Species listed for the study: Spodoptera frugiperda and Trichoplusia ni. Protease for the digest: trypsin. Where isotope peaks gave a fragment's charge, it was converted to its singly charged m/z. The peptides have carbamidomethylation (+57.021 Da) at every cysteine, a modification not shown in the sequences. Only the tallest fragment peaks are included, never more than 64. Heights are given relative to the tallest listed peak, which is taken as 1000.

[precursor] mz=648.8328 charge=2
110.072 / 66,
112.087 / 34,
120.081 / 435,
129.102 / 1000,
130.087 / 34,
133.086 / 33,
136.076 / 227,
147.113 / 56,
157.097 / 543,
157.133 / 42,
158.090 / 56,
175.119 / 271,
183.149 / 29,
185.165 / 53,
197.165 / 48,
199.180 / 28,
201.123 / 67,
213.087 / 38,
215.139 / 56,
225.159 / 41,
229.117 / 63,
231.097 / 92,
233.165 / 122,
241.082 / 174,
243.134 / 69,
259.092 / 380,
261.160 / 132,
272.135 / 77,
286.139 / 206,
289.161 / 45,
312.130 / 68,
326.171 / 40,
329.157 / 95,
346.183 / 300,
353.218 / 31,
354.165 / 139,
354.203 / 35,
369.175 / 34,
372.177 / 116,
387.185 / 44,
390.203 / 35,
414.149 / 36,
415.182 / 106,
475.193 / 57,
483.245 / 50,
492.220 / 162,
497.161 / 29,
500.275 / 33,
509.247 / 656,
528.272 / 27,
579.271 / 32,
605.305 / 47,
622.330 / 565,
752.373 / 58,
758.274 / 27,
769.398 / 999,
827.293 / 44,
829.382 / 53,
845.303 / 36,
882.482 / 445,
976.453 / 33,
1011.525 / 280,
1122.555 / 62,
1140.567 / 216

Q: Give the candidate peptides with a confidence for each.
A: GVEELFIYGNR [confident]

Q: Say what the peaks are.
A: 112.09: Imm-R-NH3, 120.08: Imm-F, 129.10: a2+, 136.08: Imm-Y, 157.10: b2+, 158.09: y1-NH3+, 175.12: y1+, 201.12: VE-CO internal, 215.14: EL-CO internal, 229.12: VE internal, 231.10: EE-CO internal, 233.17: LF-CO internal, 241.08: EE-H2O internal, 243.13: EL internal, 259.09: EE internal, 261.16: LF internal, 272.14: y2-NH3+, 286.14: b3+, 289.16: y2+, 329.16: y3-NH3+, 346.18: y3+, 354.17: EEL-H2O internal, 372.18: EEL internal, 387.19: a4+, 390.20: ELF internal, 415.18: b4+, 492.22: y4-NH3+, 509.25: y4+, 605.31: y5-NH3+, 622.33: y5+, 752.37: y6-NH3+, 769.40: y6+, 882.48: y7+, 1011.53: y8+, 1122.56: b10+, 1140.57: y9+

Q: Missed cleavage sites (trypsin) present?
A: Zero.

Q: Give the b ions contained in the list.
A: b2, b3, b4 and b10.